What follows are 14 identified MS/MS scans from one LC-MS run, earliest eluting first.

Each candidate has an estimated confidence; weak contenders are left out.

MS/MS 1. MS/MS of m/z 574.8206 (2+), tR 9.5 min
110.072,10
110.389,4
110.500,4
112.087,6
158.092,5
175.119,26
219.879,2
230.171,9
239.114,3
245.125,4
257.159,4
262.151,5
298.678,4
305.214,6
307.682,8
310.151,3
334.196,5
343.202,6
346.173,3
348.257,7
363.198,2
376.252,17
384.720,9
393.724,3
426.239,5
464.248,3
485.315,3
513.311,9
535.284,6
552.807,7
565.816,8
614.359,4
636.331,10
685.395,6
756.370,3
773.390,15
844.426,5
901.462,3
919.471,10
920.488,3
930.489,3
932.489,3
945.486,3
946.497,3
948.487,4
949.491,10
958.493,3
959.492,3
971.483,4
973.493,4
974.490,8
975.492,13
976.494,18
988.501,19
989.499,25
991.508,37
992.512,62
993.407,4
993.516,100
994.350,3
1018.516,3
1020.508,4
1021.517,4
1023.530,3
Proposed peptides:
1. [TMTpro]-AHTATTSR - very high
Molecular formula: C41[13C]7H82N14[15N]2O16
Stretches of unproven order: none
Peaks accounted for: imm(H) at 110.07, imm(R-NH3) at 112.09, y1-NH3+ at 158.09, y1+ at 175.12, y2-NH3+ at 245.13, y2+ at 262.15, cleaved tag at 305.21, int(HTA) at 310.15, b4-H2O++ at 334.20, b4++ at 343.20, y3-NH3+ at 346.17, a1+ at 348.26, y3+ at 363.20, b1+ at 376.25, b5-H2O++ at 384.72, b5++ at 393.72, y4+ at 464.25, a2+ at 485.32, b2+ at 513.31, y5+ at 535.28, prec-H2O++ at 565.82, b3+ at 614.36, y6+ at 636.33, b4+ at 685.40, y7-NH3+ at 756.37, y7+ at 773.39

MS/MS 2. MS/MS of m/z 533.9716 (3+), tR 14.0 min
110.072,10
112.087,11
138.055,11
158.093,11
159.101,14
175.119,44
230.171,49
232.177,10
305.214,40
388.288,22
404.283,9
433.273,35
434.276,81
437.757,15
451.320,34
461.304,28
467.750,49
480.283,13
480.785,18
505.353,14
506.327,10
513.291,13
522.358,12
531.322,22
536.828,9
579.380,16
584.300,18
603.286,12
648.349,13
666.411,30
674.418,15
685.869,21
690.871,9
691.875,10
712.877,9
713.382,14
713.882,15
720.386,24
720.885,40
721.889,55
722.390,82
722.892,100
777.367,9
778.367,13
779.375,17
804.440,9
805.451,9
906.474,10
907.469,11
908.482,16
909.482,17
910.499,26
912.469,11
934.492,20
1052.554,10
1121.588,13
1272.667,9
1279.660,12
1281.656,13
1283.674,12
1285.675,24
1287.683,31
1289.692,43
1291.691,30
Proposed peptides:
1. [TMTpro]-SRPSSDSGAK[TMTpro] - high
Molecular formula: C54[13C]14H116N16[15N]4O23
Stretches of unproven order: S1-R2, P3-D6
Peaks accounted for: imm(R-NH3) at 112.09, cleaved tag at 305.21, y1+ at 451.32, b6++ at 467.75, y2+ at 522.36, b2-NH3+ at 531.32, y3+ at 579.38, y4+ at 666.41, b6+ at 934.49, y8+ at 1052.55

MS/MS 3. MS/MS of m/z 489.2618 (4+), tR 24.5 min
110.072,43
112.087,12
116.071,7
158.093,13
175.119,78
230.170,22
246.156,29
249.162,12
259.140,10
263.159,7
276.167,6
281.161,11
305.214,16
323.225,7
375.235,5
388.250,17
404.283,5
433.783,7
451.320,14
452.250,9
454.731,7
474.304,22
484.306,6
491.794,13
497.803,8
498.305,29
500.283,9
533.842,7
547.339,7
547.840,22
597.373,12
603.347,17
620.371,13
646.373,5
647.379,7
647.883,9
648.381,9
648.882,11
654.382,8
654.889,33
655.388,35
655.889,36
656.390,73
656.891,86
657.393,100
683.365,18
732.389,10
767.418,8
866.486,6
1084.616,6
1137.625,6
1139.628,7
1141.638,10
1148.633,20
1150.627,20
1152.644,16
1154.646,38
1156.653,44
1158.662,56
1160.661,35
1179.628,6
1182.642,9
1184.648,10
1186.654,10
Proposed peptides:
1. [TMTpro]-M[Oxidation]HGGGPDVVAGRPLDR - high
Molecular formula: C76[13C]7H137N25[15N]2O25S
Stretches of unproven order: G3-D7, V8-G11, P13-D15
Peaks accounted for: imm(H) at 110.07, imm(R-NH3) at 112.09, y1-NH3+ at 158.09, y1+ at 175.12, cleaved tag at 305.21, b1+ at 452.25, y9++ at 491.79, y4+ at 500.28, y5+ at 656.39, y14++ at 683.37, y7-NH3+ at 767.42, y8-NH3+ at 866.49

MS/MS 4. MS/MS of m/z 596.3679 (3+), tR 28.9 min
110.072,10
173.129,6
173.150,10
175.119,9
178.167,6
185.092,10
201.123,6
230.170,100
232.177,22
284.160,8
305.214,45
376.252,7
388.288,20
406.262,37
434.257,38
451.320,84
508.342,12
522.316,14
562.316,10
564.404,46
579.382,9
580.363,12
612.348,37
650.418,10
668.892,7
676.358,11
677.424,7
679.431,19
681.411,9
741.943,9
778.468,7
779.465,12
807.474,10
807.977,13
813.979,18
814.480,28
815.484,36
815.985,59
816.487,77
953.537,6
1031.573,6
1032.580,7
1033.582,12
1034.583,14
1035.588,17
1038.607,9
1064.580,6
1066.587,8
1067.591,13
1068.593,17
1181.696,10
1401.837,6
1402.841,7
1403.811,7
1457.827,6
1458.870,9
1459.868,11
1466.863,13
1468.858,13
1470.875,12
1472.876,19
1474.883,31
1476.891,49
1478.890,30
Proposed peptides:
1. [TMTpro]-EQNK[TMTpro]DIK[TMTpro] - very high
Molecular formula: C60[13C]21H138N14[15N]6O23
Stretches of unproven order: none
Peaks accounted for: cleaved tag at 305.21, a1+ at 406.26, b1+ at 434.26, y1+ at 451.32, b2+ at 562.32, y2+ at 564.40, b5++ at 612.35, b6++ at 668.89, b3+ at 676.36, y6++ at 677.42, y3+ at 679.43

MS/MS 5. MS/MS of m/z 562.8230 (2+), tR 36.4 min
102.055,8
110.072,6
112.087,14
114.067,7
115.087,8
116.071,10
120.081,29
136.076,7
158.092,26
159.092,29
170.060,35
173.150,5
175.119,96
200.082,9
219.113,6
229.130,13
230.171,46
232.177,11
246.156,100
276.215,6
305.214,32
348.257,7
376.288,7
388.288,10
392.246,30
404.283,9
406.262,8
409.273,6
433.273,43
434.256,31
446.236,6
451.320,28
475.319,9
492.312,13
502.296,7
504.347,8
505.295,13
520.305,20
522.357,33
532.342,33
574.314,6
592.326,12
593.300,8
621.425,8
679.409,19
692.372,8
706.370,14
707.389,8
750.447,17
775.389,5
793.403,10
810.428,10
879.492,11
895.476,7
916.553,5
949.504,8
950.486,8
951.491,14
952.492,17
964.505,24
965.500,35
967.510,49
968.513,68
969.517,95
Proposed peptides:
1. [TMTpro]-QVFAEAR - very high
Molecular formula: C44[13C]7H82N12[15N]2O14
Stretches of unproven order: none
Peaks accounted for: imm(E) at 102.06, imm(R-NH3) at 112.09, imm(F) at 120.08, y1-NH3+ at 158.09, y1+ at 175.12, y2-NH3+ at 229.13, y2+ at 246.16, cleaved tag at 305.21, b1+ at 433.27, y4+ at 446.24, a2+ at 504.35, b2+ at 532.34, y5+ at 593.30, b3+ at 679.41, y6+ at 692.37, b4+ at 750.45, b5+ at 879.49

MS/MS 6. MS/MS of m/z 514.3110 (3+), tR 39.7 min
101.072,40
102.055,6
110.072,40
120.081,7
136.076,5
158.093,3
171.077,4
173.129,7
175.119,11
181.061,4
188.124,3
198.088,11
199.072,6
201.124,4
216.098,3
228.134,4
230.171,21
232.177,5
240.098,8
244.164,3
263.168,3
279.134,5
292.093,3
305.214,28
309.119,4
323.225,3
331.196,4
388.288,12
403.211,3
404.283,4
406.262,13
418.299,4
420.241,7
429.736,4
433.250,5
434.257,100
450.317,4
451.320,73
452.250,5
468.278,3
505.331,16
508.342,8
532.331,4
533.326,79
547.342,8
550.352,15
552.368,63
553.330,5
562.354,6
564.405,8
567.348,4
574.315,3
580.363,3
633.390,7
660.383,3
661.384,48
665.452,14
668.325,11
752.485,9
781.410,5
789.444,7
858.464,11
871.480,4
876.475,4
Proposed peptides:
1. [TMTpro]-EVQQSLTK[TMTpro] - very high
Molecular formula: C55[13C]14H119N13[15N]4O21
Stretches of unproven order: none
Peaks accounted for: imm(Q) at 101.07, imm(E) at 102.06, int(SL-CO) at 173.13, int(QS-H2O) at 198.09, int(SL) at 201.12, int(QS) at 216.10, int(VQ) at 228.13, cleaved tag at 305.21, a1+ at 406.26, b1+ at 434.26, y1+ at 451.32, a2+ at 505.33, b2+ at 533.33, y2+ at 552.37, a3+ at 633.39, b3+ at 661.38, y3+ at 665.45, y4+ at 752.49, b4+ at 789.44, b5-H2O+ at 858.46, b5+ at 876.48

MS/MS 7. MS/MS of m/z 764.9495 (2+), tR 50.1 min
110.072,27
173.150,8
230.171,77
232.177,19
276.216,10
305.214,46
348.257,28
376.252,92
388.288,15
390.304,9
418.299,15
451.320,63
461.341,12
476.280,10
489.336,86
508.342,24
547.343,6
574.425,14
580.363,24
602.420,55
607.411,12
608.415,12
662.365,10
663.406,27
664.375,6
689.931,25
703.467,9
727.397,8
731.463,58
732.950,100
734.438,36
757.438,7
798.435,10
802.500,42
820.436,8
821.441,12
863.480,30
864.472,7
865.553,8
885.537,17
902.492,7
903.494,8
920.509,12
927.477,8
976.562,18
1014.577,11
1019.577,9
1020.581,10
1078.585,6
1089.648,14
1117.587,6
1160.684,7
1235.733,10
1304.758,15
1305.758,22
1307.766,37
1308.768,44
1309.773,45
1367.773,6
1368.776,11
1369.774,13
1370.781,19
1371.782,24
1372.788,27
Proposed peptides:
1. [TMTpro]-ALIEAM[Oxidation]EK[TMTpro] - very high
Molecular formula: C55[13C]14H119N11[15N]4O20S
Stretches of unproven order: none
Peaks accounted for: cleaved tag at 305.21, a1+ at 348.26, b1+ at 376.25, y1+ at 451.32, a2+ at 461.34, b2+ at 489.34, a3+ at 574.43, y2+ at 580.36, b3+ at 602.42, a4+ at 703.47, y3+ at 727.40, b4+ at 731.46, prec-CH4SO++ at 732.95, y4-CH4SO+ at 734.44, y4+ at 798.44, b5+ at 802.50, y5-CH4SO+ at 863.48, b6-CH4SO+ at 885.54, y5+ at 927.48, y6-CH4SO+ at 976.56, b7-CH4SO+ at 1014.58, b7+ at 1078.59, y7-CH4SO+ at 1089.65

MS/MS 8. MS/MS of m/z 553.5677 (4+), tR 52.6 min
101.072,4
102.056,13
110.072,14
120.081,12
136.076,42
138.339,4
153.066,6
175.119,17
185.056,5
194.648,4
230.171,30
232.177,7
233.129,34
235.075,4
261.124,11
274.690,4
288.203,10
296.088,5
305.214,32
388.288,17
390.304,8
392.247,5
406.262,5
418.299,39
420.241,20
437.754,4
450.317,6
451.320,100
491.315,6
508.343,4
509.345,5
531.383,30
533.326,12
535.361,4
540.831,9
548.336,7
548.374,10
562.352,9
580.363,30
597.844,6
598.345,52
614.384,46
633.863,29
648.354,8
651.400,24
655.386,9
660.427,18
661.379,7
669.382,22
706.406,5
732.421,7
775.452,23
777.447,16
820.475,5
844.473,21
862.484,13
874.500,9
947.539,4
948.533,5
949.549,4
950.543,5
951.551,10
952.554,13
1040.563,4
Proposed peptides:
1. [TMTpro]-DLDK[TMTpro]DAAPYYK[TMTpro] - very high
Molecular formula: C83[13C]21H162N16[15N]6O29
Stretches of unproven order: none
Peaks accounted for: imm(Y) at 136.08, cleaved tag at 305.21, a1+ at 392.25, b1+ at 420.24, y4++ at 437.75, y1+ at 451.32, b2+ at 533.33, b4++ at 540.83, b5++ at 598.35, y2+ at 614.38, b6++ at 633.86, b3+ at 648.35, b7++ at 669.38, y3+ at 777.45, y4+ at 874.50
Looks chimeric with: [TMTpro]-LLEDSM[Oxidation]AEK[TMTpro] (3+), giving b2+ at 531.38, y2+ at 580.36, y3+ at 651.40, b3+ at 660.43, b4+ at 775.45, b5+ at 862.48

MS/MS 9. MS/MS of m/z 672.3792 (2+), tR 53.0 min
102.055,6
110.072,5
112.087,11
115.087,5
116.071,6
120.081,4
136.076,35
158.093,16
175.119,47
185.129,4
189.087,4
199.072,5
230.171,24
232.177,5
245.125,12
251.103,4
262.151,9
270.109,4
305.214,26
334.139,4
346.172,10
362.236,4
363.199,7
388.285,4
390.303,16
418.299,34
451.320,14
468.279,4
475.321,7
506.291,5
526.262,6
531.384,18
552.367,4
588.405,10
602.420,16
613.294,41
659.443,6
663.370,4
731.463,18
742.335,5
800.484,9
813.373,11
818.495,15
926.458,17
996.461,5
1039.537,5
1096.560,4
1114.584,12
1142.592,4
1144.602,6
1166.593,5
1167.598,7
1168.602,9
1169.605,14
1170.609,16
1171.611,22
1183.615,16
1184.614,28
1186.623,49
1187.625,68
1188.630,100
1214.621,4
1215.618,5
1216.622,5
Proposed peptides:
1. [TMTpro]-LLAESYTSR - very high
Molecular formula: C53[13C]7H99N13[15N]2O19
Stretches of unproven order: none
Peaks accounted for: imm(E) at 102.06, imm(R-NH3) at 112.09, imm(Y) at 136.08, y1-NH3+ at 158.09, y1+ at 175.12, y2-NH3+ at 245.13, y2+ at 262.15, cleaved tag at 305.21, y3-NH3+ at 346.17, y3+ at 363.20, a1+ at 390.30, b1+ at 418.30, y4+ at 526.26, b2+ at 531.38, b3+ at 602.42, y5+ at 613.29, prec-H2O++ at 663.37, b4+ at 731.46, y6+ at 742.34, b5-H2O+ at 800.48, y7+ at 813.37, b5+ at 818.50, y8+ at 926.46

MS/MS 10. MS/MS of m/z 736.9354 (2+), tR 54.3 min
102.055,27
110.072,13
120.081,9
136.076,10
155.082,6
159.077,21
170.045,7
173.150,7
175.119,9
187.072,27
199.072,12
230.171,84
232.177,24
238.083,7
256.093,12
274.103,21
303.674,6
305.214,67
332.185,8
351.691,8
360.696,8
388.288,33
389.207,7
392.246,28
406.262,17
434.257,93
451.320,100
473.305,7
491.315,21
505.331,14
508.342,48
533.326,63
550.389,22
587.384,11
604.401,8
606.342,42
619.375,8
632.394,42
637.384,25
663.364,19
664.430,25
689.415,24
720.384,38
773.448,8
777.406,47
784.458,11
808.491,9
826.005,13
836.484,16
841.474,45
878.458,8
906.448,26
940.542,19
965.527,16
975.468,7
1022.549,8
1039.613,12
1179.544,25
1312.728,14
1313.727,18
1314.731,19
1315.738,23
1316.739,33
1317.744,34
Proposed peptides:
1. [TMTpro]-EVVGFEGK[TMTpro] - very high
Molecular formula: C55[13C]14H111N11[15N]4O19
Stretches of unproven order: none
Peaks accounted for: imm(E) at 102.06, imm(F) at 120.08, cleaved tag at 305.21, a1+ at 406.26, b1+ at 434.26, y1+ at 451.32, y2-NH3+ at 491.32, a2+ at 505.33, y2+ at 508.34, b2+ at 533.33, a3+ at 604.40, y3-H2O+ at 619.38, b3+ at 632.39, y3+ at 637.38, b4+ at 689.42, y4+ at 784.46, a5+ at 808.49, b5+ at 836.48, y5+ at 841.47, y6+ at 940.54, b6+ at 965.53, b7+ at 1022.55, y7+ at 1039.61

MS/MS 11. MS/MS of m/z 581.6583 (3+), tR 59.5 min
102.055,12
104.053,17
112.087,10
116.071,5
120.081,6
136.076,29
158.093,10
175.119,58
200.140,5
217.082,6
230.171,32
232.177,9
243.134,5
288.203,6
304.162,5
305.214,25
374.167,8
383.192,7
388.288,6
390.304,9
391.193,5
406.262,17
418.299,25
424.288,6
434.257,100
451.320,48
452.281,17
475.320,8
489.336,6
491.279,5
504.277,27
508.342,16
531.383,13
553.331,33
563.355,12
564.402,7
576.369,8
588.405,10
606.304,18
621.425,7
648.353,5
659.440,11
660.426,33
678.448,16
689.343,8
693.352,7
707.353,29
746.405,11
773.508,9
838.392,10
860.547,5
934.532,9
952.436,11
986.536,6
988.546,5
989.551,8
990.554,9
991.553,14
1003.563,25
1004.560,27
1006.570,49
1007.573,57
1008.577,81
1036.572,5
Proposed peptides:
1. [TMTpro]-ADDTMNLGGIK[TMTpro] - very high
Molecular formula: C62[13C]14H129N15[15N]4O24S
Stretches of unproven order: A1-D2
Peaks accounted for: imm(M) at 104.05, cleaved tag at 305.21, y1+ at 451.32, b2+ at 491.28, y2+ at 564.40, b3+ at 606.30, y3+ at 621.43, y4+ at 678.45, b4-H2O+ at 689.34, b4+ at 707.35, b5+ at 838.39, b6+ at 952.44

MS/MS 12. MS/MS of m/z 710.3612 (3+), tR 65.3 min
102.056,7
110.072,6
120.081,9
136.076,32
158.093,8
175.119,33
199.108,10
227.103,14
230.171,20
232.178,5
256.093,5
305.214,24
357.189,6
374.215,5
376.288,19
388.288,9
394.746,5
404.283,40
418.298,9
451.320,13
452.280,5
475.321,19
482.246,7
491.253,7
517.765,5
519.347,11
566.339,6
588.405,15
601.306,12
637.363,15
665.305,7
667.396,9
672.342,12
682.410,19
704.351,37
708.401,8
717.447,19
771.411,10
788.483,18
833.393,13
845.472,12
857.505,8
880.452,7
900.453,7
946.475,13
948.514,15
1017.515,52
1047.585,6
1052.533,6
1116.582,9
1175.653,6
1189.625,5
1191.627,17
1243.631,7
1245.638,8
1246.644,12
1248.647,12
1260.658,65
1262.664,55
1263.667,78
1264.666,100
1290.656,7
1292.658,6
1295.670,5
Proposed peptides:
1. [TMTpro]-FANAGDTALEVAGNTAM[Oxidation]R - high
Molecular formula: C83[13C]7H146N24[15N]2O31S
Stretches of unproven order: A2-N3, G5-D6, T7-A8, L9-A12, G13-M17
Peaks accounted for: imm(E) at 102.06, imm(F) at 120.08, y1-NH3+ at 158.09, y1+ at 175.12, cleaved tag at 305.21, b1+ at 452.28, y6-CH4SO+ at 601.31, b3+ at 637.36, y6+ at 665.31, y7-CH4SO+ at 672.34, prec-H2O+++ at 704.35, b4+ at 708.40, y8-CH4SO+ at 771.41, b6+ at 880.45, y9-CH4SO+ at 900.45, b8+ at 1052.53
Looks chimeric with: [TMTpro]-VALEAC[Carbamidomethyl]VQAR (2+), giving y3+ at 374.22, b2+ at 475.32, b3+ at 588.41, b4+ at 717.45, b5+ at 788.48, y7+ at 833.39, y8+ at 946.48, b6+ at 948.51, y9+ at 1017.52, b7+ at 1047.59

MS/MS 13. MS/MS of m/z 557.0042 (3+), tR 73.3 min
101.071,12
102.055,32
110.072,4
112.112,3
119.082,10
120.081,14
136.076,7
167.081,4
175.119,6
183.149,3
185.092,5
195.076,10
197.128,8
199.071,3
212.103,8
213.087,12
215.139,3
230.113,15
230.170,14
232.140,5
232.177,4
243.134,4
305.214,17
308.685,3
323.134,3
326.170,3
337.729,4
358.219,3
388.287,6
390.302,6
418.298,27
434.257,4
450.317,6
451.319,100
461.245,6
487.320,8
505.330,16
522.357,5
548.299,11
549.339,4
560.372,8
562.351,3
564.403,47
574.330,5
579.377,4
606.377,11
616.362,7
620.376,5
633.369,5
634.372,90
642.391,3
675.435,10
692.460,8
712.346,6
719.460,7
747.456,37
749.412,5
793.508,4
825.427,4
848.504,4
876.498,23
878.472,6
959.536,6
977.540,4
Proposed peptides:
1. [TMTpro]-LSELETQLK[TMTpro] - very high
Molecular formula: C62[13C]14H131N13[15N]4O23
Stretches of unproven order: none
Peaks accounted for: imm(Q) at 101.07, imm(E) at 102.06, int(TQ-H2O) at 212.10, int(EL-CO) at 215.14, int(TQ) at 230.11, int(EL) at 243.13, cleaved tag at 305.21, a1+ at 390.30, b1+ at 418.30, y1+ at 451.32, b2-H2O+ at 487.32, b2+ at 505.33, y2+ at 564.40, y7-NH3++ at 574.33, a3+ at 606.38, b3-H2O+ at 616.36, b3+ at 634.37, y3-NH3+ at 675.44, y3+ at 692.46, a4+ at 719.46, b4+ at 747.46, y4+ at 793.51, a5+ at 848.50, b5+ at 876.50, b6-H2O+ at 959.54, b6+ at 977.54

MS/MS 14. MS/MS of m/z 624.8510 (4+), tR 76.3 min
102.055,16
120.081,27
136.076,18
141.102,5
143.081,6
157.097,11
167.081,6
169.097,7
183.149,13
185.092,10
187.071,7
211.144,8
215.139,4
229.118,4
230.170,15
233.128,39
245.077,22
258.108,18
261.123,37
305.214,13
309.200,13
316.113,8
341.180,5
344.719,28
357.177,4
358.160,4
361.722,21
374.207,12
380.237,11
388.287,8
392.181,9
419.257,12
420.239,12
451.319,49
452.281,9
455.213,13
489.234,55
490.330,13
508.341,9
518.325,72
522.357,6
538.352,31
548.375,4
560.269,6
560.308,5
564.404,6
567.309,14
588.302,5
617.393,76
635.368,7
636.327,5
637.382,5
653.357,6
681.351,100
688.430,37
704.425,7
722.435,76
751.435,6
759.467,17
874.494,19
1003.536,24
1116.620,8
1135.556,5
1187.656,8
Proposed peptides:
1. [TMTpro]-GGVVAADELAPYLDVPSSK[TMTpro] - very high
Molecular formula: C100[13C]14H184N22[15N]4O35
Stretches of unproven order: G1-G2, P11-V15, P16-S17
Peaks accounted for: imm(E) at 102.06, imm(Y) at 136.08, int(AP-CO) at 141.10, int(AA) at 143.08, int(GV) at 157.10, int(PS-H2O) at 167.08, int(AP) at 169.10, int(PS) at 185.09, int(AD) at 187.07, int(LD) at 229.12, int(PY-CO) at 233.13, int(DE) at 245.08, int(AAD) at 258.11, int(PY) at 261.12, cleaved tag at 305.21, int(ADE) at 316.11, int(VAAD) at 357.18, int(DEL) at 358.16, y4++ at 361.72, int(PYL) at 374.21, int(YLD) at 392.18, b2+ at 419.26, y1+ at 451.32, int(PYLD) at 489.23, a3+ at 490.33, b3+ at 518.33, y2+ at 538.35, int(PYLDV) at 588.30, b4+ at 617.39, b5+ at 688.43, y4-H2O+ at 704.43, y4+ at 722.44, b6+ at 759.47, b7+ at 874.49, b8+ at 1003.54, b9+ at 1116.62, b10+ at 1187.66

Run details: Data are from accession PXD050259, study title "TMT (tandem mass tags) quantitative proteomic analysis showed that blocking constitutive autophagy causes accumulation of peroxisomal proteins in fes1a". The analysed material came from Arabidopsis thaliana. The study asks how autophagy contributes to acquired thermotolerance in Arabidopsis lacking the HSP70 co-chaperone FES1a. atg7 and atg7 fes1a seedlings were heat-acclimated, exposed to lethal heat stress and allowed to recover for 24 h, with unstressed seedlings as controls, in three biological replicates. Proteomes were compared by TMT quantitative proteomics. Nine-day-old seedlings were lysed in SDT buffer, digested with trypsin by FASP, and 100 µg peptides per sample were TMT-labelled. The pooled peptides were fractionated and analysed by LC-MS/MS on a Q Exactive HF. Sample details: material: seedlings; medium: MS solid medium. For digestion, trypsin was used. Precursors were fragmented using HCD; instrument: Q Exactive HF.